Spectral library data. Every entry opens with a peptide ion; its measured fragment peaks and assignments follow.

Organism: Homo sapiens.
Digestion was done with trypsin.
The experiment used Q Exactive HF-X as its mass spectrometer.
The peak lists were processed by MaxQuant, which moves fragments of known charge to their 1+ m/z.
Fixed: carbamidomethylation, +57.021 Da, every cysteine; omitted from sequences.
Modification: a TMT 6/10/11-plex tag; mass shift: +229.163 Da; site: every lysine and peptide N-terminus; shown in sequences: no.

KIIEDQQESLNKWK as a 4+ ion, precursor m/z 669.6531
ion 2675.601: 100 <prec>
ion 2518.474: 60
ion 1057.670: 60 <b5>
ion 230.171: 44 <tag ion>
ion 587.430: 20 <b1>
ion 376.277: 20 <y1>
ion 700.514: 19 <b2>
ion 2657.579: 18
ion 672.519: 18 <a2>
ion 2501.449: 16
ion 562.357: 15 <y2>
ion 813.599: 15 <b3>
ion 1185.728: 15 <b6>
ion 942.643: 14 <b4>
ion 1233.776: 14 <y6>
ion 1313.788: 13 <b7>
ion 2365.364: 12
ion 559.435: 11 <a1>
ion 1442.830: 11 <b8>
ion 2361.347: 10
ion 785.603: 10 <a3>
ion 1362.818: 9 <y7>
ion 1618.938: 9 <y9>
ion 1033.660: 8 <y4>
ion 1601.915: 8 <y9-NH3>
ion 1202.755: 8
ion 1529.863: 7 <b9>
ion 594.359: 7
ion 1285.791: 6 <a7>
ion 1157.734: 6 <a6>
ion 1490.878: 6 <y8>
ion 919.616: 6 <y3>
ion 1511.849: 6 <b9-H2O>
ion 1146.743: 5 <y5>
ion 110.072: 5
ion 1733.964: 5 <y10>
ion 914.646: 5 <a4>
ion 2446.438: 4
ion 1074.696: 4
ion 1078.657: 4
ion 1863.010: 4 <y11>
ion 900.545: 4
ion 876.532: 4
ion 1473.855: 4 <y8-NH3>
ion 136.076: 3
ion 101.071: 3 <imm. Q>
ion 566.363: 3
ion 173.150: 3
ion 457.299: 3
ion 985.683: 3
ion 188.160: 3
ion 176.160: 3
ion 665.395: 3 <prec-NH3++++>
ion 903.552: 3
ion 1205.692: 3
ion 2348.339: 3
ion 2343.326: 3
ion 1414.838: 3 <a8>
ion 186.154: 2
ion 2114.254: 2 <b12>
ion 430.304: 2
ion 175.120: 2
ion 1976.093: 2 <y12>
ion 433.311: 2
ID confidence: 99%

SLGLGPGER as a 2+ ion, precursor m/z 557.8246
ion 230.171: 100 <tag ion>
ion 1114.646: 75 <prec>
ion 175.119: 50 <y1>
ion 110.072: 33
ion 904.535: 28
ion 272.173: 25
ion 959.528: 24
ion 657.415: 21 <b5>
ion 957.519: 20
ion 487.309: 20 <b3>
ion 317.203: 11 <b1>
ion 600.393: 10 <b4>
ion 498.232: 9 <y5-NH3>
ion 222.113: 9
ion 158.093: 9 <y1-NH3>
ion 173.150: 9
ion 120.081: 8
ion 441.210: 8 <y4-NH3>
ion 376.277: 8
ion 188.160: 8
ion 156.124: 8
ion 779.362: 7
ion 186.154: 7
ion 155.126: 7
ion 284.128: 6 <int PGE>
ion 112.087: 6 <imm. R-NH3>
ion 859.566: 6
ion 685.364: 6 <y7>
ion 158.137: 6
ion 250.108: 6
ion 885.482: 6
ion 136.076: 5
ion 102.055: 5 <imm. E>
ion 798.450: 5 <y8>
ion 176.160: 5
ion 155.082: 5
ion 572.398: 5 <a4>
ion 289.208: 5 <a1>
ion 1096.635: 5
ion 116.071: 4
ion 248.182: 4
ion 158.130: 4
ion 313.244: 4
ion 960.675: 4
ion 115.087: 4
ion 515.259: 4 <y5>
ion 956.520: 4
ion 1051.605: 4
ion 321.182: 4
ion 214.442: 4
ion 229.167: 4
ion 433.297: 4
ion 255.146: 3
ion 458.237: 3 <y4>
ion 330.271: 3
ion 386.261: 3
ion 945.653: 3
ion 402.293: 3 <a2>
ion 559.435: 3
ion 175.157: 3
ion 104.053: 3
ion 256.135: 3
ion 287.194: 3
ion 811.490: 3 <b7>
ID confidence: 99%

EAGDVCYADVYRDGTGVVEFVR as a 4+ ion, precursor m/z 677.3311
ion 602.301: 100 <b4>
ion 136.076: 82 <imm. Y>
ion 133.043: 37 <imm. C(cam)>
ion 701.369: 31 <b5>
ion 175.120: 29 <y1>
ion 1496.792: 28 <y13>
ion 1682.857: 25 <y15>
ion 770.391: 23
ion 1611.819: 22 <y14>
ion 230.171: 21 <tag ion>
ion 1845.920: 19 <y16>
ion 861.400: 17 <b6>
ion 120.081: 17 <imm. F>
ion 421.257: 16 <y3>
ion 110.072: 14
ion 649.369: 12 <y5>
ion 550.300: 11 <y4>
ion 296.107: 9 <int CY-CO>
ion 1397.721: 9 <y12>
ion 359.214: 9 <b1>
ion 963.528: 8 <y9>
ion 1078.557: 8 <y10>
ion 487.273: 8 <b3>
ion 257.162: 7 <y2-NH3>
ion 350.136: 6 <int YAD>
ion 833.405: 6 <a6>
ion 376.277: 6
ion 158.093: 6 <y1-NH3>
ion 430.252: 5 <b2>
ion 248.182: 5
ion 207.114: 5 <int YA-CO>
ion 2005.951: 5 <y17>
ion 673.374: 5 <a5>
ion 116.017: 5
ion 229.119: 4 <int VE>
ion 187.108: 4
ion 303.146: 4
ion 1217.633: 4 <y11-NH3>
ion 119.050: 4
ion 530.315: 4
ion 805.460: 4 <y7>
ion 1380.695: 4 <y12-NH3>
ion 2031.156: 4
ion 1958.881: 4 <b16>
ion 404.230: 4 <y3-NH3>
ion 219.150: 3 <int FV-CO>
ion 102.055: 3 <imm. E>
ion 274.188: 3 <y2>
ion 159.092: 3
ion 112.087: 3 <imm. R-NH3>
ion 751.372: 3
ion 115.087: 3
ion 235.109: 3 <int YA>
ion 201.124: 3 <int VE-CO>
ion 169.098: 2
ion 331.219: 2 <a1>
ion 1594.801: 2 <y14-NH3>
ion 1210.527: 2 <b9>
ion 324.103: 2 <int CY>
ion 142.098: 2
ion 277.120: 2 <int EF>
ion 247.145: 2 <int FV>
ion 982.576: 2
ion 116.071: 2
ID confidence: 99%